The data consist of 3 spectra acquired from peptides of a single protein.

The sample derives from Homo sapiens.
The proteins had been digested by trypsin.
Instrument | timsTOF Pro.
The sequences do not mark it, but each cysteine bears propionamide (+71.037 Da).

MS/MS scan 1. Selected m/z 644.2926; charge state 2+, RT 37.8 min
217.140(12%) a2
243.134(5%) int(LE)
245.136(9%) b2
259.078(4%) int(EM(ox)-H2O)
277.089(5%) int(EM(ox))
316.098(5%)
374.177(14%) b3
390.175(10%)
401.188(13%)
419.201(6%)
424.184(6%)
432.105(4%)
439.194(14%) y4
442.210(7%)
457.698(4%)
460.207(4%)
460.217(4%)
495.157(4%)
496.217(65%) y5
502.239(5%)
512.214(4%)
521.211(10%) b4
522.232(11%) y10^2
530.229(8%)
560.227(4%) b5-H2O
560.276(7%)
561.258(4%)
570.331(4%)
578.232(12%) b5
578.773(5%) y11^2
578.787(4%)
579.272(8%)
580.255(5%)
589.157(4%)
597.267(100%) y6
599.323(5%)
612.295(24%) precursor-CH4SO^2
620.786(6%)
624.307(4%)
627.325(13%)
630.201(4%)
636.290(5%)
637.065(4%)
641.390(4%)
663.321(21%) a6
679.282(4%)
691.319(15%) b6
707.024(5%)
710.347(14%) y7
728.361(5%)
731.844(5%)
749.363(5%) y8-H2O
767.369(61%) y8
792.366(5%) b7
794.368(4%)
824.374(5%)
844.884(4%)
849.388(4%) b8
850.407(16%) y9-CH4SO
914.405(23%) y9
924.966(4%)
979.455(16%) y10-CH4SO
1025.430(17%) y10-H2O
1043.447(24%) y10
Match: MLEM(ox)GITGPEGH
Chance of being right: 99%

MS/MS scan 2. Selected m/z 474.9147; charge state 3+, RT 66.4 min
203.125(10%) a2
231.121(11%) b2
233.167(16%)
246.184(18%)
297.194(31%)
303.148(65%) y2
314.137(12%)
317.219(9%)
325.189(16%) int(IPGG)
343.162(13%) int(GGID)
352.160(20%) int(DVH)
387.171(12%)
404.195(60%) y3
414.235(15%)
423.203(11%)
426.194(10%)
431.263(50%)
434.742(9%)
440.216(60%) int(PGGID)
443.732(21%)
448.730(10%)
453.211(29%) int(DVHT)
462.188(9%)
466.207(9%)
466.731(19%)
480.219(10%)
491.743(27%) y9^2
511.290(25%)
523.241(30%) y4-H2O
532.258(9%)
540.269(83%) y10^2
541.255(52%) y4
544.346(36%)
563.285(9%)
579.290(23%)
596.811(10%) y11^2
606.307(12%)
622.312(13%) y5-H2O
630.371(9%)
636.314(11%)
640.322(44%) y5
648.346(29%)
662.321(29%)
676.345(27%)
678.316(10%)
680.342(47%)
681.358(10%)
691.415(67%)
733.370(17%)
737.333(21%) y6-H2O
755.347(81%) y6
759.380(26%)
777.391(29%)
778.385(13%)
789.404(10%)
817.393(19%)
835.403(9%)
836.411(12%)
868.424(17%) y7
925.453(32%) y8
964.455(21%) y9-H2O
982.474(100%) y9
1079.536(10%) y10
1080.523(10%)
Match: MVIPGGIDVHTHF
Chance of being right: 99%

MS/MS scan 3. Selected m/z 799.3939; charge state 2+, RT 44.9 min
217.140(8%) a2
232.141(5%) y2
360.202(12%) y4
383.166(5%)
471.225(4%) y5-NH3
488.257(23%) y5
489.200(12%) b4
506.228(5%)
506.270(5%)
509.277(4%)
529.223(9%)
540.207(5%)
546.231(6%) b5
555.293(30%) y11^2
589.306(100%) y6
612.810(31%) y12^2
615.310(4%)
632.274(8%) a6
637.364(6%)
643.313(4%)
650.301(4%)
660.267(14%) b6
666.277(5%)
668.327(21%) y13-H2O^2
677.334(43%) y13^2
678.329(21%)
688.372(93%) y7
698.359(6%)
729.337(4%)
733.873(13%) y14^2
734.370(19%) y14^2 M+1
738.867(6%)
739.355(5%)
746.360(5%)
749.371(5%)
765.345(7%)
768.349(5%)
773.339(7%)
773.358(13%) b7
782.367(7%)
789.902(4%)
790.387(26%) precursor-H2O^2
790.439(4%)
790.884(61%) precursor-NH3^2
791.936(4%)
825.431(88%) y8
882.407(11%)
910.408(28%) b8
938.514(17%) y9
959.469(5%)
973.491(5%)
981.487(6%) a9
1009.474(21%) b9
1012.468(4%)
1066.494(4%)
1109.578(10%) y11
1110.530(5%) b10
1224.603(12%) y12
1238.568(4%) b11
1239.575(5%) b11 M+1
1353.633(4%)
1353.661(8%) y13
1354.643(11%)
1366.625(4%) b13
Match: MLEDGNLHVTQGAGR
Chance of being right: 99%

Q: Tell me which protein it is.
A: Dihydropyrimidinase-related protein 3 (DPYSL3, Q14195).

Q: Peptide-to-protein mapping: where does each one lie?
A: MVIPGGIDVHTHF (64-76), MLEMGITGPEGH (212-223), MLEDGNLHVTQGAGR (453-467).

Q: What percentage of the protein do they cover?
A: Sequence coverage is 7% (40 of 570 residues).